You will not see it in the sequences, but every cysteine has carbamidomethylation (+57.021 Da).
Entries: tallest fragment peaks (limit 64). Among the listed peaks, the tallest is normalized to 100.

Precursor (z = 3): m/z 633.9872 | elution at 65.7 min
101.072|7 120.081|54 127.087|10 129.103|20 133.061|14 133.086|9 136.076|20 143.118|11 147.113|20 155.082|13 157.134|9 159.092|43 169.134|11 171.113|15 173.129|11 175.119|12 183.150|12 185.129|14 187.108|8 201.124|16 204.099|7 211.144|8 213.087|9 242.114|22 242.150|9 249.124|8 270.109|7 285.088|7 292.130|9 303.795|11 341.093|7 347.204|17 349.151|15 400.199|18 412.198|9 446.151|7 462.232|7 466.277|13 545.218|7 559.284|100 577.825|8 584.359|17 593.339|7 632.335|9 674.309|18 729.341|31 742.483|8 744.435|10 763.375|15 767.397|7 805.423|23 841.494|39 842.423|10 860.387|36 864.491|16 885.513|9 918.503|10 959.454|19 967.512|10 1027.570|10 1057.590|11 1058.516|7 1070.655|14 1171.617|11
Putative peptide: IAVGSDADIVVWDPDATR
Posterior probability: 99%
Mods: none
Precursor error: +1.2 ppm
Intensity explained: 34%
Bonds covered: 10 of 17
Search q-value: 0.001
Source protein: dihydropyrimidinase (LOC116307765, A0A6P8JAU8)
Protein positions: 395-412
Measured neutral mass: 1898.940 Da
Residues whose order the peaks leave open: I1-A2, V3-D8, A16-T17
Peak identities: a2 = 157.134, immonium W = 159.092, y1 = 175.119, b2 = 185.129, y3 = 347.204, y4 = 462.232, y5 = 559.284, y6 = 674.309, b8 = 729.341, b9 = 842.423, y7 = 860.387, y8 = 959.454, y9 = 1058.516, y10 = 1171.617

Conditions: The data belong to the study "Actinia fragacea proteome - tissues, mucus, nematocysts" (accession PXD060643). The origin of the sample is Actinia fragacea. The sample: extract: SDT buffer protein extract, trypsin digest. The sample was digested using trypsin. MS instrument: Q Exactive HF | fragmentation: HCD.